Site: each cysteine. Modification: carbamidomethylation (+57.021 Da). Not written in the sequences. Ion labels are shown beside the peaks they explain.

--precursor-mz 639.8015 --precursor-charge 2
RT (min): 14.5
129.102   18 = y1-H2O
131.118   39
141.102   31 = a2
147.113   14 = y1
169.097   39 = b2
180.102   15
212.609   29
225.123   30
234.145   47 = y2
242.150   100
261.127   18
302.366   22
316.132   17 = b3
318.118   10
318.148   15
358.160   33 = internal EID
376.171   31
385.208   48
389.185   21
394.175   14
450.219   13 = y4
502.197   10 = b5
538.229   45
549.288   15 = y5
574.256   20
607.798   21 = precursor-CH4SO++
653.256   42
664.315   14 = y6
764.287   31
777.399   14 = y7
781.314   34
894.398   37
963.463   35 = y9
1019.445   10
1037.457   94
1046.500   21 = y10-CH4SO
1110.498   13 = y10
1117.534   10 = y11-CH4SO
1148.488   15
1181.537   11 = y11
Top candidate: PAM[Oxidation]GEIDVTDSK (prob. 90%)
Modifications: oxidation on M3 | Calculated monoisotopic mass: 1277.5809 Da | Mass error: +5.9 ppm | Explained intensity: 34% | Cleavages seen: 9 of 11 | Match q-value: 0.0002 | Order taken from the database: G4-E5, T9-D10

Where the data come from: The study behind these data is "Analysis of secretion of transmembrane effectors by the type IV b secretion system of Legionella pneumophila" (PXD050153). Material from Legionella pneumophila was analysed. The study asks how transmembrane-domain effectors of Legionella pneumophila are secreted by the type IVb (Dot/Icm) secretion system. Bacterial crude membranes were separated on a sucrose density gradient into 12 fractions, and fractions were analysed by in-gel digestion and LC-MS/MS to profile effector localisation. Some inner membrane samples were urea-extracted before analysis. Proteolysis was carried out with trypsin. Instrument: Q Exactive (fragmentation by HCD).